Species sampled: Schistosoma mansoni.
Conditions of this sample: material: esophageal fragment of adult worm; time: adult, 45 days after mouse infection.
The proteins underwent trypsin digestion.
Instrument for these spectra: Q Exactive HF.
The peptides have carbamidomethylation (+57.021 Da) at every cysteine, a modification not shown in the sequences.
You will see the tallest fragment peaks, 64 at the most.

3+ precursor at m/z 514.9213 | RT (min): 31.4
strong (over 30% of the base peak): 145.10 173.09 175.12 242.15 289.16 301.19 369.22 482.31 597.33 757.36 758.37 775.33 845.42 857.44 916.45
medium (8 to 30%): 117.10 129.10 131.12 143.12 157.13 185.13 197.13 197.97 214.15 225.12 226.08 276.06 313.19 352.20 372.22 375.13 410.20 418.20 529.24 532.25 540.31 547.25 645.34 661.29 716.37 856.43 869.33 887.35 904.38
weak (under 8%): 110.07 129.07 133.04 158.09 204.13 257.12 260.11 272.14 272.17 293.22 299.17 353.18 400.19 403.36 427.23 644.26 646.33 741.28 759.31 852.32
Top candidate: LQQIGVENNEENR [secure]
PTMs: none | Chemical formula: C62H103N21O25 | Calculated mass: 1541.7434 Da | Bonds covered: 9 of 12 | From protein: Fructose-bisphosphate aldolase (P53442) | Position in protein: 44-56 | Species: Schistosoma mansoni | Precursor neutral mass: 1541.742 Da
What each peak is: 175.12 (y1) | 289.16 (y2) | 418.20 (y3) | 547.25 (y4) | 661.29 (y5) | 775.33 (y6) | 904.38 (y7) | 242.15 (b2) | 540.31 (b5) | 158.09 (y1-NH3) | 272.14 (y2-NH3) | 400.19 (y3-H2O) | 529.24 (y4-H2O) | 644.26 (y5-NH3) | 887.35 (y7-NH3) | 225.12 (b2-NH3) | 352.20 (b3-H2O) | 353.18 (b3-NH3) | 214.15 (a2) | 299.17 (internal QIG) | 427.23 (internal QQIG)
Probable co-eluting peptide: TAVCDIPPR (2+), giving 173.09 (b2) | 272.17 (y2) | 369.22 (y3) | 482.31 (y4) | 597.33 (y5) | 757.36 (y6) | 856.43 (y7)